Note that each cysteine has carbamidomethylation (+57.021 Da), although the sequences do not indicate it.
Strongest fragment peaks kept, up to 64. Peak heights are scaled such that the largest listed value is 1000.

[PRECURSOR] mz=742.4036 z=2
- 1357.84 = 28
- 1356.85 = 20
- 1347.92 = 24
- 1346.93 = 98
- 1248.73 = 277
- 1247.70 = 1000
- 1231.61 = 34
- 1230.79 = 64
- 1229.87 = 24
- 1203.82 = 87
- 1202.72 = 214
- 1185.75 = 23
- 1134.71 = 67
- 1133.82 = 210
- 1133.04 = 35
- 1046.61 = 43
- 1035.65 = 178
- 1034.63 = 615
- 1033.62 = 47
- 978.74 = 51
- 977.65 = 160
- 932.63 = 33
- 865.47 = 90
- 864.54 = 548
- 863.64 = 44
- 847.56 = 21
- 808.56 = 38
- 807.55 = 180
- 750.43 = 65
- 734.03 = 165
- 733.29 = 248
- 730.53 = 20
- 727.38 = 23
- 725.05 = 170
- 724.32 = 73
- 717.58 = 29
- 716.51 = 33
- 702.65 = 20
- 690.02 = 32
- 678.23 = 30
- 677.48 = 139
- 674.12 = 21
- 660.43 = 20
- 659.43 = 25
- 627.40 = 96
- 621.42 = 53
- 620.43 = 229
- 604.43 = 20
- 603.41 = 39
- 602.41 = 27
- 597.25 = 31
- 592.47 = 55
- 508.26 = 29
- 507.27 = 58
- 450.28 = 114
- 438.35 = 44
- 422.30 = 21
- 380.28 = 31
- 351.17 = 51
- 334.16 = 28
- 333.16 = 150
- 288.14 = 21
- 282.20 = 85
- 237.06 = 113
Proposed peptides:
* HVNVGLGGPTNGVPR(+10.01) (prob. 0.99)
Chemical formula: C57[13C]6H104N18[15N]4O19; Calculated mass: 1482.7931 Da; Explained intensity: 85%; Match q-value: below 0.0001; Protein match: Formate--tetrahydrofolate ligase (fhs, A6QHR5); Residues: 176-190; Precursor neutral mass: 1482.793 Da
Annotation:
* 282.20 = y2+
* 438.35 = y4+
* 750.43 = y7+
* 807.55 = y8+
* 864.54 = y9+
* 977.65 = y10+
* 1034.63 = y11+
* 1133.82 = y12+
* 1247.70 = y13+
* 1346.93 = y14+
* 674.12 = y14++
* 237.06 = b2+
* 351.17 = b3+
* 450.28 = b4+
* 507.27 = b5+
* 620.43 = b6+
* 677.48 = b7+
* 932.63 = b10+
* 1046.61 = b11+
* 1202.72 = b13+
* 847.56 = y9-NH3+
* 1229.87 = y13-H2O+
* 1230.79 = y13-NH3+
* 333.16 = b3-H2O+
* 602.41 = b6-H2O+
* 603.41 = b6-NH3+
* 659.43 = b7-H2O+
* 716.51 = b8-H2O+
* 1185.75 = b13-NH3+
* 422.30 = a4+
* 592.47 = a6+
* 733.29 = precursor-H2O++
* 604.43 = b6-NH3+ M+1
* 621.42 = b6+ M+1
* 808.56 = y8+ M+1
* 865.47 = y9+ M+1
* 978.74 = y10+ M+1
* 1035.65 = y11+ M+1
* 1134.71 = y12+ M+1
* 1203.82 = b13+ M+1
* 1231.61 = y13-NH3+ M+1
* 1248.73 = y13+ M+1
* 1347.92 = y14+ M+1

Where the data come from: Sample from Staphylococcus aureus subsp. aureus str. Newman. Enzyme used for proteolysis: trypsin. The technique used to fragment the peptides was CID. Fragment tolerance: 0.5 m/z.